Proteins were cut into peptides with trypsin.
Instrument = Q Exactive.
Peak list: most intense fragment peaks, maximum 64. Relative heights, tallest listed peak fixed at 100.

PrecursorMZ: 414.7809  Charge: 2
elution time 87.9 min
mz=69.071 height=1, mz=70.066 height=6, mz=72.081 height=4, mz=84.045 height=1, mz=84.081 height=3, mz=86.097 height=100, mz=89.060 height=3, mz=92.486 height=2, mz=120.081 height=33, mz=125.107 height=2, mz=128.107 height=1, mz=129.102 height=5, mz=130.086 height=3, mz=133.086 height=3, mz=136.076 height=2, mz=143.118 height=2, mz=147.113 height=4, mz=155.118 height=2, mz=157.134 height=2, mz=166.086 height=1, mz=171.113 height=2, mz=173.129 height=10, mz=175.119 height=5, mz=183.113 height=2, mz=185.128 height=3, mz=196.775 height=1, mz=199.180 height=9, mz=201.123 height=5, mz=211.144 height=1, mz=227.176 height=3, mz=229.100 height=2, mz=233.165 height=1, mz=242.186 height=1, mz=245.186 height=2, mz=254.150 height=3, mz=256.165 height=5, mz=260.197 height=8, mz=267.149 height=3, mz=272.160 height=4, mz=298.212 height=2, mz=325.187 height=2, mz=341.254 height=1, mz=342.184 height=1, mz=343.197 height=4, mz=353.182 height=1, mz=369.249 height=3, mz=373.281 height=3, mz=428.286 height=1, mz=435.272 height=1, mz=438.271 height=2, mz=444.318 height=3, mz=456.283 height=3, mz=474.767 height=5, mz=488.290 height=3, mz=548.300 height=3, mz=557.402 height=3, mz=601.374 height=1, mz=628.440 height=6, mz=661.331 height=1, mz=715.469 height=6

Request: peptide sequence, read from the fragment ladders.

Precursor m/z = 414.7809, charge = 2+, neutral mass = 827.547 Da.

y ladder, starting at 19.018 for water plus a proton, read from the C-terminus:
y1 147.113: +128.095 = K
y2 260.197: +113.084 = L/I
y3 373.281: +113.084 = L/I
y4 444.318: +71.037 = A
y5 557.402: +113.084 = L/I
y6 628.440: +71.038 = A
y7 715.469: +87.029 = S
Remainder from the last y ion to MH+: 113.09 = L/I

b ladder, read from the N-terminal end, beginning with a proton (1.007):
b2 201.123: +200.116 = tentatively L/I + S, or T + V, order unknown
b3 272.160: +71.037 = A
b5 456.283: +184.123 = tentatively A + L/I, order unknown
Between the last b ion and the whole peptide (MH+ - H2O): 354.26 = a gap, left open

The matched peptide reads LSALALLK and has a calculated mass of 827.548 Da. The masses do not tell L from I, so that choice is not read from the ladders.

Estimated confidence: 99%
Fragment matches: {"K-NH3 immonium": 84.081, "L/I immonium": 86.097, "y1-H2O": 129.102, "y1-NH3": 130.086, "y1": 147.113, "internal AL-CO": 157.134, "a2": 173.129, "b2-H2O": 183.113, "internal AL": 185.128, "internal LL-CO": 199.180, "b2": 201.123, "internal LL": 227.176, "y2-H2O": 242.186, "b3-H2O": 254.150, "internal ALA": 256.165, "y2": 260.197, "b3": 272.160, "internal LAL": 298.212, "internal SALA": 343.197, "internal ALAL": 369.249, "y3": 373.281, "a5": 428.286, "b5-H2O": 438.271, "y4": 444.318, "b5": 456.283, "y5": 557.402, "y6": 628.440, "y7": 715.469}